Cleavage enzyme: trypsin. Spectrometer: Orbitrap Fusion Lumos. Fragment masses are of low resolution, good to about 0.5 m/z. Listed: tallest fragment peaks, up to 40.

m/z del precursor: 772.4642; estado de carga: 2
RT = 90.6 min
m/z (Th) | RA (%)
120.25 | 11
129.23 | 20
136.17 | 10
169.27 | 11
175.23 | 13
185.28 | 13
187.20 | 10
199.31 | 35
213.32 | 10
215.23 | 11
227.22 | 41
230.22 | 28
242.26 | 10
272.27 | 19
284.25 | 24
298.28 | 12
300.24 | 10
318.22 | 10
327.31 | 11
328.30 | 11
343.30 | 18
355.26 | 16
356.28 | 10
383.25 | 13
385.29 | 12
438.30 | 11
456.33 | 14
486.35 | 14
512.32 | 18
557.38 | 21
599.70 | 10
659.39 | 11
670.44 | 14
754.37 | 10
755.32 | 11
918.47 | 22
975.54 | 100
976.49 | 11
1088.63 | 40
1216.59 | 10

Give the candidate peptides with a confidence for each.
LLTQLGFTLATLPR
Confidence in the match: 0.99

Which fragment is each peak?
| m/z | ion |
|---|---|
| 975.54 | y9 |
| 227.22 | b2 |
| 1088.63 | y10 |
| 199.31 | a2 |
| 918.47 | y8 |
| 557.38 | y5 |
| 272.27 | y2 |
| 456.33 | b4 |
| 486.35 | y4 |
| 670.44 | y6 |
| 175.23 | y1 |
| 385.29 | y3 |
| 328.30 | b3 |
| 438.30 | b4-18 |
| 659.39 | y12(2+) |
| 976.49 | y9 iso1 |
| 120.25 | imm F |
| 300.24 | a3 |

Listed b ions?
b2, b3 and b4.

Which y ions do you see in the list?
y1, y2, y3, y4, y5, y6, y8, y9, y10 and y12.